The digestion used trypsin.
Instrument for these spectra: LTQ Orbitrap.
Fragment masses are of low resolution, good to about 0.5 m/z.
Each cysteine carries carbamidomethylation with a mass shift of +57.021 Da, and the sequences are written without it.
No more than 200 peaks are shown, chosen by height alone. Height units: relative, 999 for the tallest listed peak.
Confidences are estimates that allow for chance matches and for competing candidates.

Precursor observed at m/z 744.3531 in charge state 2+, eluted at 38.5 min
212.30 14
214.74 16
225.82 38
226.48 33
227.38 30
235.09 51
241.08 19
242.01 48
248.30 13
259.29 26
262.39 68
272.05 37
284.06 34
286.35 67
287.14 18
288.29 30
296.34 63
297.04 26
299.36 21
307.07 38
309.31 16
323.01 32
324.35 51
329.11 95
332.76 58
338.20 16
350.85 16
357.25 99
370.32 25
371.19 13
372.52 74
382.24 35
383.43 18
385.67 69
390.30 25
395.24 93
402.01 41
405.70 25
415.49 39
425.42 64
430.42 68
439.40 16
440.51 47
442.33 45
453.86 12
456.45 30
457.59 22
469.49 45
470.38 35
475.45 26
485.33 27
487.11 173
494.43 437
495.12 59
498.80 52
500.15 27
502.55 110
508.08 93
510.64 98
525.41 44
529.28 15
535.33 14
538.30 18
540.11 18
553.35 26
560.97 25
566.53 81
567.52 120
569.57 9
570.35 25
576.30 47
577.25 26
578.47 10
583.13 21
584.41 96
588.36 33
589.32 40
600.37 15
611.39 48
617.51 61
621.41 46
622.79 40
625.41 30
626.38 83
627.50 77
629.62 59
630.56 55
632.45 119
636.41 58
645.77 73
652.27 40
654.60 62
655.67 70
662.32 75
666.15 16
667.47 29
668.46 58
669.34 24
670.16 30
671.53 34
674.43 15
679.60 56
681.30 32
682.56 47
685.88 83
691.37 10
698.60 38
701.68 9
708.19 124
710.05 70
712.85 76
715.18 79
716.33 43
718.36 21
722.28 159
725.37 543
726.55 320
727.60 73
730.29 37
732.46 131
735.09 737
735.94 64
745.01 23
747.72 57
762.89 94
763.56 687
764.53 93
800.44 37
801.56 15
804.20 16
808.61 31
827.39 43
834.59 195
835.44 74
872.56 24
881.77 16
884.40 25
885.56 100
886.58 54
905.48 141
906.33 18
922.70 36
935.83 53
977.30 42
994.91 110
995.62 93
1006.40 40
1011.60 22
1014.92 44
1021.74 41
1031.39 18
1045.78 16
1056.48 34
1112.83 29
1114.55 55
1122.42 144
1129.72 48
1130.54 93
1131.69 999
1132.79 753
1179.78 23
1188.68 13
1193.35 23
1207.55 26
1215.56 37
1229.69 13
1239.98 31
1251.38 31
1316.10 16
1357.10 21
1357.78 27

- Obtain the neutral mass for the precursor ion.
  The neutral mass is 1486.692 Da, from (m/z − 1.00728) × 2.

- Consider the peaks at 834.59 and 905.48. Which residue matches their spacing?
  The interval measures 70.89 and matches alanine (A), residue mass 71.04.

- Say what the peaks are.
  494.43 → y6
763.56 → y9 +PGD
834.59 → y10 +A
905.48 → y11 +A
1131.69 → y13 +PE
566.53 → y13^2
286.35 → b3 +MPG
357.25 → b4 +A
725.37 → b8
1122.42 → b13
636.41 → b7-H2O
329.11 → a4
626.38 → a7
735.09 → prec-H2O^2
726.55 → b8 isotope
764.53 → y9 isotope
835.44 → y10 isotope
906.33 → y11 isotope
1132.79 → y13 isotope

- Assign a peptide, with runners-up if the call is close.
  MPGAPEAAPGDGAGAGR[+6.0201]
Match confidence: confident, 99%

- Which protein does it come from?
  Rho-associated protein kinase 2 (Rock2, P70336), residues 10 to 26.

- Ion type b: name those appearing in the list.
  b3, b4, b8 and b13.

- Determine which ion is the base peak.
  m/z 1131.69 is assigned as y13, that is, the last 13 residues (PEAAPGDGAGAGR), charge 1+.

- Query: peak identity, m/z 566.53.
  That's y13^2 at m/z 566.53, in other words the last 13 residues (PEAAPGDGAGAGR), charge 2+.